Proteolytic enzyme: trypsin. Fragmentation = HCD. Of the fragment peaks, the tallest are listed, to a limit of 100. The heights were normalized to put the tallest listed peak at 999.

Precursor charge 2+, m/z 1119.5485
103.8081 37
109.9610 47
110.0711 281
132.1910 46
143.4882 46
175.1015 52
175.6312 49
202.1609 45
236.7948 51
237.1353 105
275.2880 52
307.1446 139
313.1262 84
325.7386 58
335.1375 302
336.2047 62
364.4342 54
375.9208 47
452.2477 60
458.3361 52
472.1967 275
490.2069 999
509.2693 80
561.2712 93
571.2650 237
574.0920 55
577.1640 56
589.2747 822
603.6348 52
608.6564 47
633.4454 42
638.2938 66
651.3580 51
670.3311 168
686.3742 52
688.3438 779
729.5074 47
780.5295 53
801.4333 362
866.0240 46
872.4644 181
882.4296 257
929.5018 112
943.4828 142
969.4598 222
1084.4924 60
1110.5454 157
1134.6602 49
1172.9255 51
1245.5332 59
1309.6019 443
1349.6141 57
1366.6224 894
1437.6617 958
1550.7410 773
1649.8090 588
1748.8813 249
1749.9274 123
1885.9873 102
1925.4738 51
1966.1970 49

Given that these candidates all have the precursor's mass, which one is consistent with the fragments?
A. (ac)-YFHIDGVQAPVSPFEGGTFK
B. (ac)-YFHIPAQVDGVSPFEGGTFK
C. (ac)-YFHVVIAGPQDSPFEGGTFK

(ac)-YFHVVIAGPQDSPFEGGTFK, option C. Matched b and y fragment ions: 7 for A, 8 for B and 16 for C.

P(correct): 0.99
Peak assignments:
y4: 452.2477
y5: 509.2693
y8: 882.4296
y9: 969.4598
y10: 1084.4924
y12: 1309.6019
y13: 1366.6224
y14: 1437.6617
y15: 1550.7410
y16: 1649.8090
y17: 1748.8813
b3: 490.2069
b4: 589.2747
b5: 688.3438
b6: 801.4333
b7: 872.4644
b2-H2O: 335.1375
b3-H2O: 472.1967
b4-H2O: 571.2650
b5-H2O: 670.3311
prec-H2O^2: 1110.5454
int(HV): 237.1353
int(HVV): 336.2047
imm(H): 110.0711